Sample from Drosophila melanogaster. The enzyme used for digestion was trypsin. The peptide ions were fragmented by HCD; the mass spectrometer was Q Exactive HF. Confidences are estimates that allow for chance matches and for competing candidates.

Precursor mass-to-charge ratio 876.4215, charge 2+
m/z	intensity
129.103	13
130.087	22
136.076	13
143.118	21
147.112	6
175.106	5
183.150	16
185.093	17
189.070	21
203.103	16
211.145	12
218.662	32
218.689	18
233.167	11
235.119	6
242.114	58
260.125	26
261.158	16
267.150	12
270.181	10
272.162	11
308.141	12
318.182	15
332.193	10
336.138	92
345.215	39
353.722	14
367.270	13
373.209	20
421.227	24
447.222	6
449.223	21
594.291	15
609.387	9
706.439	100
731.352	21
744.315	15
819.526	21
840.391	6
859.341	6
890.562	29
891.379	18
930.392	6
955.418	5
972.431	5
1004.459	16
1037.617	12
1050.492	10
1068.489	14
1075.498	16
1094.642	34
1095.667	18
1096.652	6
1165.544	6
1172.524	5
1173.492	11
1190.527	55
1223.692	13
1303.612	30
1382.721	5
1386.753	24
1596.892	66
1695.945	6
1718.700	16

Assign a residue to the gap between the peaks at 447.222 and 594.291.
The spacing comes out at 147.069. That corresponds to phenylalanine (F), residue mass 147.068.

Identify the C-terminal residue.
It is lysine (K).

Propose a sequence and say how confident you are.
MGFLIDALC[Carbamidomethyl]HFDANK [90%]

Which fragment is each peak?
| m/z | ion |
|---|---|
| 147.11 | y1 |
| 261.16 | y2 |
| 332.19 | y3 |
| 447.22 | y4 |
| 594.29 | y5 |
| 731.35 | y6 |
| 891.38 | y7 |
| 1004.46 | y8 |
| 1075.50 | y9 |
| 1190.53 | y10 |
| 1303.61 | y11 |
| 189.07 | b2 |
| 336.14 | b3 |
| 449.22 | b4 |
| 129.10 | y1-H2O |
| 130.09 | y1-NH3 |
| 1172.52 | y10-H2O |
| 1173.49 | y10-NH3 |
| 308.14 | a3 |
| 421.23 | a4 |
| 318.18 | int. GFL |

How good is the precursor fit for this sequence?
The expected m/z is 876.4158, making the error +6.5 ppm.

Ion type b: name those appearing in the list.
b2, b3 and b4.